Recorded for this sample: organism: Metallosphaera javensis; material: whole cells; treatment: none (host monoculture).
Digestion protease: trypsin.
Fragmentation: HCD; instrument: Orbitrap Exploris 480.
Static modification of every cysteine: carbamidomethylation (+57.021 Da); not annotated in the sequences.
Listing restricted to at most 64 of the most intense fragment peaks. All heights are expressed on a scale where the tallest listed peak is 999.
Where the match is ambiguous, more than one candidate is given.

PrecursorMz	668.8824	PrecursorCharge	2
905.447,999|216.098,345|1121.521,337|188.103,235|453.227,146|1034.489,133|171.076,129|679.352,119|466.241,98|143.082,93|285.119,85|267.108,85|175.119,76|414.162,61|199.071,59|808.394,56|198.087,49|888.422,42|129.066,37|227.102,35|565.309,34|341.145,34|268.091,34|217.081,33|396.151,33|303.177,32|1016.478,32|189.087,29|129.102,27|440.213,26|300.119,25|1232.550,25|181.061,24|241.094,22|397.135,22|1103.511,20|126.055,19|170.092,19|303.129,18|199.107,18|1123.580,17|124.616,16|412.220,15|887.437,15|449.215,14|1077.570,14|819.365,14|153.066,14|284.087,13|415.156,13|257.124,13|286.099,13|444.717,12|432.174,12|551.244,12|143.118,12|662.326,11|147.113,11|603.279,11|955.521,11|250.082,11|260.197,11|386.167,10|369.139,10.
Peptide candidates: unknown
Precursor neutral mass: 1335.750 Da